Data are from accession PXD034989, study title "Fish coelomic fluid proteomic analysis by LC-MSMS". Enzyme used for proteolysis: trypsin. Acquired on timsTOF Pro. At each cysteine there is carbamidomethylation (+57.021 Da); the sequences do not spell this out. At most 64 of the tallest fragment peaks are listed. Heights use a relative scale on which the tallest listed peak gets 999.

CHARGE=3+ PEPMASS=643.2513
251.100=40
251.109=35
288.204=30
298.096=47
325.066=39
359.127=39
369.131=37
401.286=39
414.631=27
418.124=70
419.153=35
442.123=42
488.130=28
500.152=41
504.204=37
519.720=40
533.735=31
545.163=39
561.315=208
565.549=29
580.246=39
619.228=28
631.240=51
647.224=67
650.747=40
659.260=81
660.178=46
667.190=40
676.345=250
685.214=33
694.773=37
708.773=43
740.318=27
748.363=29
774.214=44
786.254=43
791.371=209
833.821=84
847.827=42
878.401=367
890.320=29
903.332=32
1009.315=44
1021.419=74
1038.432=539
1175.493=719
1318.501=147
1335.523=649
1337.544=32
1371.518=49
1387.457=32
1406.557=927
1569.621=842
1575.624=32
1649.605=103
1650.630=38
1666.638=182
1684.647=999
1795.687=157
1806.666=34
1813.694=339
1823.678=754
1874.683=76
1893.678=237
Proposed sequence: NEDYACHCSDDCLLR
Posterior probability: 0.99
Mods: only the fixed ones
Elemental formula: C75H114N24O30S3
Theoretical neutral mass: 1926.7295 Da
Error: +1.3 ppm
Matched intensity: 73%
Backbone bonds with an ion: 13 of 14
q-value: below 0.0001
Annotation:
288.204: y2
401.286: y3
561.315: y4
676.345: y5
791.371: y6
878.401: y7
1038.432: y8
519.720: y8 2+
1175.493: y9
1335.523: y10
1406.557: y11
1569.621: y12
1684.647: y13
1813.694: y14
1318.501: y10-NH3
659.260: y10-H2O 2+
694.773: y11-H2O 2+
1666.638: y13-H2O
833.821: y13-H2O 2+
1795.687: y14-H2O
298.096: internal-CH
369.131: internal-ACH
500.152: internal-HCSD